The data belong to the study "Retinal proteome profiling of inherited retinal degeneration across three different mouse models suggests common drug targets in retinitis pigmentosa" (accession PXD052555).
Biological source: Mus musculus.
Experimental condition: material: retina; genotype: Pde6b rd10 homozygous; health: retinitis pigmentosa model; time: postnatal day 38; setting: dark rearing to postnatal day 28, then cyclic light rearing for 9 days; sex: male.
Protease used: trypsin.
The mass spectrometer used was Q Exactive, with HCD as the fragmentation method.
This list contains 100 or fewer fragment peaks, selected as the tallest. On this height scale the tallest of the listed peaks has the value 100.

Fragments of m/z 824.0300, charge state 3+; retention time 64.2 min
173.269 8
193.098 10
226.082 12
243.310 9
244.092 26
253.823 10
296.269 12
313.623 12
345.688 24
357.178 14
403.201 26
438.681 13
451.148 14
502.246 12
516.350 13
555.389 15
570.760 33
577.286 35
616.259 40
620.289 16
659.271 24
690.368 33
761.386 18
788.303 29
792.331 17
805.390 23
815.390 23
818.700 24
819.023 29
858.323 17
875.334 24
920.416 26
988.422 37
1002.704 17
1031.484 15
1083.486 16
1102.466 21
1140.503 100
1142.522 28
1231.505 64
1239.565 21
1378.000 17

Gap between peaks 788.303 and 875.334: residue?
The observed gap, 87.031, agrees with the residue mass of serine (S), 87.032.

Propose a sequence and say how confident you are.
REDEEESLNEVGYDDIGGC[Carbamidomethyl]RK (99%)

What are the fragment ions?
1140.503: y10 | 1231.505: b10 | 616.259: b10++ | 988.422: b8 | 577.286: y5 | 570.760: y10++ | 690.368: y6 | 788.303: b6 | 244.092: int NE | 920.416: y8 | 403.201: y7++ | 875.334: b7 | 659.271: b5 | 345.688: y6++ | 805.390: y7 | 1239.565: y11 | 1102.466: b9 | 858.323: b7-NH3 | 620.289: y11++ | 1083.486: y9 | 357.178: int LNE | 451.148: int GYDD | 226.082: int NE-H2O

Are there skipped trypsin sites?
2 skipped, after R1 and R20.

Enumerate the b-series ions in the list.
b5, b6, b7, b8, b9 and b10.

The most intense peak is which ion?
What appears at m/z 1140.503 is y10, namely the last 10 residues (GYDDIGGCRK), charge 1+.

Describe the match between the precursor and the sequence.
m/z (calc) = 824.0311; error = -1.3 ppm.